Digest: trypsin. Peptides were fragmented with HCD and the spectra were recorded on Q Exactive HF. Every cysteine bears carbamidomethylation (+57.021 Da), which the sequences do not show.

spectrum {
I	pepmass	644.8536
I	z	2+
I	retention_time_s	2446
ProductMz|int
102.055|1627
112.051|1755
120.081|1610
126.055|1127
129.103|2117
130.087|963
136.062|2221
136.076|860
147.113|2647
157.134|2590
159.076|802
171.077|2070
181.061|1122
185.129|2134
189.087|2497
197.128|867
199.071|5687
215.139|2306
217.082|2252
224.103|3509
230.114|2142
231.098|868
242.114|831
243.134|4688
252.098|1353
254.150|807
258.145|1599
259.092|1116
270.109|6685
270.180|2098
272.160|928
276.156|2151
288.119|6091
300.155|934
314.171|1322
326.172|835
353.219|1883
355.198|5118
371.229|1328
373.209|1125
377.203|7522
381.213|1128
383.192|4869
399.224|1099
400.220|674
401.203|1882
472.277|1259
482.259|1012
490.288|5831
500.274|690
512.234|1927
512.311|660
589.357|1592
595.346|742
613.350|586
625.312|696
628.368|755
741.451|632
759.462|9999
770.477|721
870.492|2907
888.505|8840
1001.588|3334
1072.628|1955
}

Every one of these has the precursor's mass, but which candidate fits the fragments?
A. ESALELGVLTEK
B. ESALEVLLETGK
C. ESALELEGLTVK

A; ESALELGVLTEK. Matched fragment ions of the b and y series: 12 for A, 8 for B and 8 for C.

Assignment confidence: confident, 99%
Fragment assignments: 759.46 [y7], 888.51 [y8], 377.20 [y3], 270.11 [b3-H2O], 288.12 [b3], 490.29 [y4], 199.07 [b2-H2O], 383.19 [b4-H2O], 243.13 [int LE], 1001.59 [y9], 870.49 [y8-H2O], 147.11 [y1], 157.13 [int AL-CO], 189.09 [a2], 215.14 [int LT], 217.08 [b2], 276.16 [y2], 185.13 [int AL], 129.10 [y1-H2O], 270.18 [int LGV], 1072.63 [y10], 512.23 [b5-H2O], 401.20 [b4], 102.06 [a1], 258.15 [y2-H2O], 589.36 [y5], 371.23 [y7-H2O 2+], 314.17 [int ALE], 472.28 [y4-H2O], 373.21 [a4], 399.22 [int ELGV], 130.09 [y1-NH3], 300.16 [int ELG], 272.16 [int SAL], 231.10 [int TE], 197.13 [int LT-H2O], 254.15 [int SAL-H2O], 159.08 [int SA], 628.37 [y6-H2O], 741.45 [y7-H2O]